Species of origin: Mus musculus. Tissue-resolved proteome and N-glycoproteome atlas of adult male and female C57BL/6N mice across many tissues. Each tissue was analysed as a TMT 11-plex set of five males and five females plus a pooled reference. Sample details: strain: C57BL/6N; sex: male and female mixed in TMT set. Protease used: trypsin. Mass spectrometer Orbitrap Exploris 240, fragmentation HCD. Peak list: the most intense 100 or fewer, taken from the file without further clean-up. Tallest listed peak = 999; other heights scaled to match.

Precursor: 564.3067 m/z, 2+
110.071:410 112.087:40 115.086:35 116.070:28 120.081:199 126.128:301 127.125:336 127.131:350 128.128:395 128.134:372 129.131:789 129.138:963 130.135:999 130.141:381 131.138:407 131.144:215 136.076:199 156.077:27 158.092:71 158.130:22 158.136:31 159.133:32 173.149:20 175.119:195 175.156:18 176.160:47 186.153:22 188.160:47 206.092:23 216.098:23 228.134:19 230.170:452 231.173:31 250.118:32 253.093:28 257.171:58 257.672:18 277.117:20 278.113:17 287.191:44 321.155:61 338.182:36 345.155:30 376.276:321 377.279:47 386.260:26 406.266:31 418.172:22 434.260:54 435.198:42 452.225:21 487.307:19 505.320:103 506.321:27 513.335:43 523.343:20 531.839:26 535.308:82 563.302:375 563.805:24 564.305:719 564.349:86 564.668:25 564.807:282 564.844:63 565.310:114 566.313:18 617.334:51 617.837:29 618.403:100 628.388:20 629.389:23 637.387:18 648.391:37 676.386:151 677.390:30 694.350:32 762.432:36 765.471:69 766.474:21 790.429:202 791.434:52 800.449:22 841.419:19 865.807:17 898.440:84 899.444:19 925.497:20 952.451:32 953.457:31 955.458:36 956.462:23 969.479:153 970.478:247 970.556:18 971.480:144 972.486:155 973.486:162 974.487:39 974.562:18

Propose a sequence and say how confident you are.
(tmt)-GFEINYR (confidence 0.98)

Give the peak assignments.
112.087 Imm-R-NH3, 120.081 Imm-F, 126.128 reporter ion, 127.125 reporter ion, 127.131 reporter ion, 128.128 reporter ion, 128.134 reporter ion, 129.131 reporter ion, 129.138 reporter ion, 130.135 reporter ion, 130.141 reporter ion, 131.138 reporter ion, 131.144 reporter ion, 136.076 Imm-Y, 158.092 y(1)-NH3, 175.119 y(1), 230.170 tag ion, 231.173 tag ion M+1, 287.191 b(1), 321.155 y(2)-NH3, 338.182 y(2), 406.266 a(2), 434.260 b(2), 435.198 y(3)-NH3, 452.225 y(3), 535.308 a(3), 564.305 precursor 2+, 564.807 precursor 2+ M+1, 565.310 precursor 2+ M+2, 648.391 a(4), 676.386 b(4), 677.390 b(4) M+1, 694.350 y(5), 762.432 a(5), 790.429 b(5), 791.434 b(5) M+1, 841.419 y(6)

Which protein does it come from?
Cubilin (Cubn, Q9JLB4), residues 1269 to 1275.

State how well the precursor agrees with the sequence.
Compared with the calculated m/z (564.3060), the error amounts to +1.3 ppm.